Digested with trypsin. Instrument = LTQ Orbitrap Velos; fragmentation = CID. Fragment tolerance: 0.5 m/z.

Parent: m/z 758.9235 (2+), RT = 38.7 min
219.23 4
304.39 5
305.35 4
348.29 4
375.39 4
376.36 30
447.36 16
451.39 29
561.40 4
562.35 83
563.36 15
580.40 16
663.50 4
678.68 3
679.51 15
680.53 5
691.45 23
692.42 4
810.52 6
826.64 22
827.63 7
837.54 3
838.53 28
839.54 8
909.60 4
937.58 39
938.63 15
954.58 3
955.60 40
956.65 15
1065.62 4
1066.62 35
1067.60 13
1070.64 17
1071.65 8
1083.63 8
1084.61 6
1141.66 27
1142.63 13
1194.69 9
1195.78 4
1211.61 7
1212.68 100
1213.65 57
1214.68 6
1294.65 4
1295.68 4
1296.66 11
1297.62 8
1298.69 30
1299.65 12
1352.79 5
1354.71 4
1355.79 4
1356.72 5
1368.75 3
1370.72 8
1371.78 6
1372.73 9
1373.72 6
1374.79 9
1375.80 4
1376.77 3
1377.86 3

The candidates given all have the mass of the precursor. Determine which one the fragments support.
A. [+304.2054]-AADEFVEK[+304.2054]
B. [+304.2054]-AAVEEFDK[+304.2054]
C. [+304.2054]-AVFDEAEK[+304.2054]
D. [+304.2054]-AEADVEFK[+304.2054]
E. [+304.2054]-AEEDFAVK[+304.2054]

Choose A, [+304.2054]-AADEFVEK[+304.2054]. b and y ions matched to peaks: 14 for A, 6 for B, 6 for C, 6 for D and 4 for E.

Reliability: firm
Interpreted peaks:
b3: 562.35
y5: 955.60
b6: 937.58
b7: 1066.62
b1: 376.36
y1: 451.39
b5: 838.53
y7: 1141.66
b4: 691.45
y4: 826.64
y6: 1070.64
y2: 580.40
b2: 447.36
y5 isotope: 956.65
y3: 679.51
b7 isotope: 1067.60
y7 isotope: 1142.63
b5 isotope: 839.54
y6 isotope: 1071.65
y4 isotope: 827.63
a5: 810.52
y3 isotope: 680.53
b4 isotope: 692.42
a4: 663.50
a6: 909.60
a1: 348.29